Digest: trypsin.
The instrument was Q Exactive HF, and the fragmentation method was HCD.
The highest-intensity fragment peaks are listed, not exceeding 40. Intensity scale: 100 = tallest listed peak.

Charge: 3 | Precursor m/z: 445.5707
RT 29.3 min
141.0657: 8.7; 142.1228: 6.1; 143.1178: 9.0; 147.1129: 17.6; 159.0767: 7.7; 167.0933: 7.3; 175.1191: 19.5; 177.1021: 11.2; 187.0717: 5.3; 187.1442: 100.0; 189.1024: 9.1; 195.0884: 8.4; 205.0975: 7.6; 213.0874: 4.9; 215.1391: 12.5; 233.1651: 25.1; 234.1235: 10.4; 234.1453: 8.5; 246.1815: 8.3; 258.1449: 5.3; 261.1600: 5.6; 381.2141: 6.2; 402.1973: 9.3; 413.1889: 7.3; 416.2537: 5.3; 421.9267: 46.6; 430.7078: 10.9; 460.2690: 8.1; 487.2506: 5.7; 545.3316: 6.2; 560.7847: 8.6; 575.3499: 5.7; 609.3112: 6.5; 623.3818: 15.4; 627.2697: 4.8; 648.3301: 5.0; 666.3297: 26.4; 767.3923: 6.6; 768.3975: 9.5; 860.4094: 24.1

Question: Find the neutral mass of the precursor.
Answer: The expression (m/z − 1.00728) × 3 evaluates to 1333.690 Da.

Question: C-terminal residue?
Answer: The residue is lysine (K).

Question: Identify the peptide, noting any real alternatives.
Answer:
#1 TIFIGHGPMFSK (0.99)

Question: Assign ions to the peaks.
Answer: y1 = 147.1129 | y2 = 234.1453 | y3 = 381.2141 | y5 = 609.3112 | y6 = 666.3297 | y7++ = 402.1973 | y8 = 860.4094 | y8++ = 430.7078 | y9++ = 487.2506 | y10++ = 560.7847 | b2 = 215.1391 | a2 = 187.1442 | int. GH-CO = 167.0933 | int. GH = 195.0884 | int. IF-CO = 233.1651 | int. IF = 261.1600

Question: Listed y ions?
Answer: y1, y2, y3, y5, y6, y7, y8, y9 and y10.

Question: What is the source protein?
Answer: Alkaline-phosphatase-like family protein (At4g29680, Q9SU83), residues 443 to 454; it is shared, with other genes numbering 2.